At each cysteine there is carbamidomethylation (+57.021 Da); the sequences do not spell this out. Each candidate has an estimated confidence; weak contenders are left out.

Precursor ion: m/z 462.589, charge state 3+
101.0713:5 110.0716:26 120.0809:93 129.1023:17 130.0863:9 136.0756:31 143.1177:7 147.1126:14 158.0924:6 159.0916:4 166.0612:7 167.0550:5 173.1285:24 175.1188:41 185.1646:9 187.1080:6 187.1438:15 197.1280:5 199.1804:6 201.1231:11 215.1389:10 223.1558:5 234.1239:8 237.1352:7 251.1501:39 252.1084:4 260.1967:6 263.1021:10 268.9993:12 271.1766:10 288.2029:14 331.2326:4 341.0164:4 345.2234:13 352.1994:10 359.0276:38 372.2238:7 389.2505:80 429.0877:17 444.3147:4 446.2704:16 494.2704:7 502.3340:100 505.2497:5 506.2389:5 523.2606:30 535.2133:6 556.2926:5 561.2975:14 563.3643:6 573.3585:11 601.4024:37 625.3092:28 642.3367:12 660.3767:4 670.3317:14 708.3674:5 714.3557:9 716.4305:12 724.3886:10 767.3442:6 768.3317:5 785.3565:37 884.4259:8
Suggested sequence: LLHNLSFDTGLR
Match confidence: 0.95
Mods: none
Monoisotopic mass: 1384.7463 Da
Intensity explained: 24%
Cleavages seen: 6 of 11
From protein: Kinesin-associated protein 3b (kifap3b, Q1LWL1)
Residues: 368-379
Species: Danio rerio
Measured neutral mass: 1384.745 Da
Order taken from the database: L1-S6
Fragment matches:
  110.07 imm H
  120.08 imm F
  158.09 y1-NH3
  175.12 y1
  199.18 a2
  271.18 y2-NH3
  288.20 y2
  345.22 y3
  446.27 y4
  561.30 y5
  660.38 b6-H2O
  708.37 y6

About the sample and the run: Source organism: Danio rerio. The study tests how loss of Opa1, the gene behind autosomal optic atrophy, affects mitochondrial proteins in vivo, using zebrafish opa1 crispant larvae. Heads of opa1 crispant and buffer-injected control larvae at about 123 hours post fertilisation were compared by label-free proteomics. Sample conditions: material: larval heads. Protein cleavage by trypsin. Acquired on Q Exactive. Fragment m/z values are singly charged equivalents where a charge could be assigned, and as recorded otherwise.